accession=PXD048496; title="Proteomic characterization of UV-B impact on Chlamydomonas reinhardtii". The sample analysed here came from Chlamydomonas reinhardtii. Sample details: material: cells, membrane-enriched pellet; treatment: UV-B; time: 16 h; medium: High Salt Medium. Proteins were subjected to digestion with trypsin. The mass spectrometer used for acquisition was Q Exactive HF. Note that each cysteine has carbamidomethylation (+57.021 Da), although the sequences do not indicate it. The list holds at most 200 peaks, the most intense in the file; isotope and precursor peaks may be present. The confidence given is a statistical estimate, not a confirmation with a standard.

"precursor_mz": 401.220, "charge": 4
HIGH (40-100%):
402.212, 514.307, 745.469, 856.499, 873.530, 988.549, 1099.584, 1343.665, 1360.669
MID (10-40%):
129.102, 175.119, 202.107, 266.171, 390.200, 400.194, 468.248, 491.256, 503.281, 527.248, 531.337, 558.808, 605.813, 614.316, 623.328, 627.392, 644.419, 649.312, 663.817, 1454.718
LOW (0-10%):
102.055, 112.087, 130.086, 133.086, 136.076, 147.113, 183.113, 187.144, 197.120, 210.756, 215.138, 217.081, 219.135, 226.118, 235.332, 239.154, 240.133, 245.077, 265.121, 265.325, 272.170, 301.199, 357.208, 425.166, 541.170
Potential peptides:
* IKDEQDQTLSLRR	confident, 99%
Modifications: none
Elemental formula: C66H116N22O24
Intensity explained: 71%
Cleavages seen: 9 of 12
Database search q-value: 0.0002
Source protein: Succinate dehydrogenase [ubiquinone] iron-sulfur subunit, mitochondrial (CHLRE_06g264200v5, A8HX04)
Residues: 96-108
Species: Chlamydomonas reinhardtii
Precursor neutral mass: 1600.851 Da
Peak identities: 102.055 -> immonium E; 112.087 -> immonium R-NH3; 175.119 -> y1; 187.144 -> internal-TL-CO; 215.138 -> internal-TL; 217.081 -> internal-DE-CO; 245.077 -> internal-DE; 266.171 -> y4^2+; 357.208 -> b3; 468.248 -> b4-H2O; 514.307 -> y4-NH3; 531.337 -> y4; 558.808 -> y9^2+; 614.316 -> b5; 623.328 -> y10^2+; 627.392 -> y5-NH3; 644.419 -> y5; 745.469 -> y6; 856.499 -> y7-NH3; 873.530 -> y7; 988.549 -> y8; 1099.584 -> y9-NH3; 1343.665 -> y11-NH3; 1360.669 -> y11